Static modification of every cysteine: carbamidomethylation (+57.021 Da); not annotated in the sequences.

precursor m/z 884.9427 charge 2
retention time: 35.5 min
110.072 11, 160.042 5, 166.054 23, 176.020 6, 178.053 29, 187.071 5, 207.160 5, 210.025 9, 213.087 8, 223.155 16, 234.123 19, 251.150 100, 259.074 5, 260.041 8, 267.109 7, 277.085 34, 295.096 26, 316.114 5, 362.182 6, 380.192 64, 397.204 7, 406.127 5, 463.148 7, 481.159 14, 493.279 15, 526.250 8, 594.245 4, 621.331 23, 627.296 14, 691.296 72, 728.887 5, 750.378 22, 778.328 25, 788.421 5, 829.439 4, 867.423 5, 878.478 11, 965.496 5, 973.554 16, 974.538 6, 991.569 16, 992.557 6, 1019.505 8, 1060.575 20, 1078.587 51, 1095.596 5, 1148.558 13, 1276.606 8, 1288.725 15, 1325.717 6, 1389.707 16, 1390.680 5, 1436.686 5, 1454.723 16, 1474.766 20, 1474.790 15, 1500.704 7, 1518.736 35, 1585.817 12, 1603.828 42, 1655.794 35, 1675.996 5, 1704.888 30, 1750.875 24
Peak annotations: y1+ +M(+15.99) 166.054, y2+ +E 295.096, y4+ +GE 481.159, y5+ +L 594.245, y6+ +P 691.296, y7+ +S 778.328, y9+ +KL 1019.505, y10+ +E 1148.558, y11+ +Q 1276.606, y12+ +L 1389.707, y13+ +E 1518.736, y14+ +H 1655.794, b2+ +LH 251.150, b3+ +E 380.192, b4+ +L 493.279, b5+ +Q 621.331, b6+ +E 750.378, b7+ +K 878.478, b8+ +L 991.569, b9+ +S 1078.587, b11+ +PL 1288.725, b13+ +GE 1474.790, b14+ +E 1603.828, y2-H2O+ 277.085, y3-H2O+ 406.127, y4-H2O+ 463.148, y6-CH4SO+ 627.296, b3-H2O+ 362.182, b8-H2O+ 973.554, b8-NH3+ 974.538, b9-H2O+ 1060.575, b13-H2O++ 728.887, b14-H2O+ 1585.817, a2+ 223.155, internal GE 187.071, internal HE 267.109, internal GEE 316.114, internal PLGEE 526.250, imm. H 110.072
Interpretation: LHELQEKLSPLGEEM(+15.99) (0.99)
PTMs: oxidation on M15; Elemental formula: C76H125N19O27S; Error: -0.3 ppm; Intensity explained: 77%; Bonds covered: 13 of 14; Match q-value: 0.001; Species: Homo sapiens; Neutral mass: 1767.871 Da

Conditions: The sample under study is from Homo sapiens. The sample: material: serum. No protease was used to prepare these peptides. Data acquired on Q Exactive.